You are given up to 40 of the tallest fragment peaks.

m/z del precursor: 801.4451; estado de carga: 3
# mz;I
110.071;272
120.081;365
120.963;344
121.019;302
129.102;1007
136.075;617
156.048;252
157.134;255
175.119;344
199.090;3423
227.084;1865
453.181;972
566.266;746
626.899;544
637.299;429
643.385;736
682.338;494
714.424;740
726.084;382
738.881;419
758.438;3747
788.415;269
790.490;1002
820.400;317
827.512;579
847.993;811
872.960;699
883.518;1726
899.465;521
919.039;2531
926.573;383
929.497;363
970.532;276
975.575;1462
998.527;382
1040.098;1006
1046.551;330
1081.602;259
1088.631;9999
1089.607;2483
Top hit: [+26.0157]-CPPELAADLVDRGIVLAGGGALLR 85%
Modifications: an acetaldehyde adduct on the N-terminus
Monoisotopic mass: 2401.3152 Da
Precursor error: -0.7 ppm
Bond coverage: 15 of 23
Protein: Cell shape-determining protein MreB (mreB, B2UP08)
Protein positions: 274-297
Protein's organism: Akkermansia muciniphila
Order taken from the database: L9-D11, R12-G13, G18-L23
Ions assigned:
| m/z | ion |
|---|---|
| 175.119 | y1 |
| 199.090 | a2 |
| 227.084 | b2 |
| 453.181 | b4 |
| 566.266 | b5 |
| 626.899 | y13++ |
| 637.299 | b6 |
| 643.385 | y7 |
| 682.338 | b13++ |
| 714.424 | y8 |
| 726.084 | y22+++ |
| 738.881 | b14++ |
| 758.438 | y23+++ |
| 788.415 | b15++ |
| 790.490 | y16++ |
| 827.512 | y9 |
| 847.993 | y17++ |
| 883.518 | y18++ |
| 919.039 | y19++ |
| 926.573 | y10 |
| 975.575 | y20++ |
| 1040.098 | y21++ |
| 1088.631 | y22++ |

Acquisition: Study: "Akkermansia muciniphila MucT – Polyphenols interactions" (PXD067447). Sample source (organism): Akkermansia muciniphila ATCC BAA-835. Recorded for this sample: strain: MucT (ATCC BAA-835); material: cells; medium: basal medium; treatment: vehicle control; time: 21 h. Proteins were digested with trypsin. Acquisition: HCD on Orbitrap Exploris 480.